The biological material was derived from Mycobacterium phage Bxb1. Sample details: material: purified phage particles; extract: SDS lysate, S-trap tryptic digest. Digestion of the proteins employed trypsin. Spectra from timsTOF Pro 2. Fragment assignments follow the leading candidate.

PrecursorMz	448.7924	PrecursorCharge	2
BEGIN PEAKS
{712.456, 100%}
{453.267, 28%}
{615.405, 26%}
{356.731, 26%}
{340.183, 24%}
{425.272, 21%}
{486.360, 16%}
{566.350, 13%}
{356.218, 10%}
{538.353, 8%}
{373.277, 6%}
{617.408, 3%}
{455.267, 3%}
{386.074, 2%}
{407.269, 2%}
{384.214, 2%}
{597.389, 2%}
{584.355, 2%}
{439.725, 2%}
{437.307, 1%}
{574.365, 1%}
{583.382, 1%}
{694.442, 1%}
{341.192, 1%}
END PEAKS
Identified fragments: 373.28 -> y3 | 486.36 -> y4 | 615.41 -> y5 | 712.46 -> y6 | 356.73 -> y6^2 | 597.39 -> y5-18 | 694.44 -> y6-18 | 340.18 -> internal IPE | 356.22 -> internal ELL | 453.27 -> internal IPEL | 566.35 -> internal PELLI
Rank 1: AIPELLIK (confidence 99%)
Mods: none
Formula: C43H77N9O11
Backbone bonds with an ion: 4 of 7
Taxon: Mycobacterium phage
Precursor neutral mass: 895.570 Da
Residues the ladder does not order: A1-I2, L6-K8